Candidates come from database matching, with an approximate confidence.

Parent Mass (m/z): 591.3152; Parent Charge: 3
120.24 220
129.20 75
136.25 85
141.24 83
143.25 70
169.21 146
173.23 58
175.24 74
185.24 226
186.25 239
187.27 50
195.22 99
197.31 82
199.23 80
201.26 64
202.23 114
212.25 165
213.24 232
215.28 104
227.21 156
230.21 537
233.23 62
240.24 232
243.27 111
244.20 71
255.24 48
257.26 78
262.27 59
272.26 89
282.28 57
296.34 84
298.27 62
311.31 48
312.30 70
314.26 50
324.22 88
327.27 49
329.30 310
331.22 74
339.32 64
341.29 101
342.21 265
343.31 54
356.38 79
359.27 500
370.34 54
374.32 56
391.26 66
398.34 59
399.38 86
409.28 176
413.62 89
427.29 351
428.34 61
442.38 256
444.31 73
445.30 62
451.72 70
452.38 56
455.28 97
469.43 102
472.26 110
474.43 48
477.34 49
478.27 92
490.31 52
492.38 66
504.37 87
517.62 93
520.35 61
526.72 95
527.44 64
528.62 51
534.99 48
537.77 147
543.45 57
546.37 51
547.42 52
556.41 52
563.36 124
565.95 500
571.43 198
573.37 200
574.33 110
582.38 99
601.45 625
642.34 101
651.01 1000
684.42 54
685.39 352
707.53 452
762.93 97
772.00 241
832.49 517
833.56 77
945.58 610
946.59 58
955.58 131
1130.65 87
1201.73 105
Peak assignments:
175.24 y1 +R
272.26 y2 +P
329.30 y3 +G
442.38 y4 +L
571.43 y5 +E
685.39 y6 +N
832.49 y7 +F
945.58 y8 +L
1130.65 y9 +K[Carbamidomethyl]
565.95 y9++
651.01 y11++ +VA
707.53 y12++ +I
772.00 y13++ +E
230.21 b2 +DN
359.27 b3 +E
472.26 b4 +I
642.34 b6 +VA
255.24 y2-NH3
311.31 y3-H2O
312.30 y3-NH3
212.25 b2-H2O
341.29 b3-H2O
342.21 b3-NH3
455.28 b4-NH3
202.23 a2
331.22 a3
444.31 a4
601.45 y10++ or b10++
1201.73 y10 or b10
120.24 Imm-F
833.56 y7 M+1
946.59 y8 M+1
Possible identities: {"DNEIVAK[Carbamidomethyl]LFNELGPR": 0.90}
Mods: carbamidomethylation on K7
Elemental formula: C78H126N22O25
Mass error: -1.5 ppm
Intensity explained: 56%
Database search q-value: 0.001
Order not fixed by the main ion series: D1-N2, V5-A6

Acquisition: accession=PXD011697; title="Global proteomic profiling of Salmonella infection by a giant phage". Experimental condition: organism: Salmonella enterica serovar Typhimurium; material: cells; medium: M9CA medium with glucose. The peptides result from digestion with trypsin. The spectra were recorded on Orbitrap Fusion Lumos. Low-resolution MS/MS; allow 0.5 m/z on fragment masses.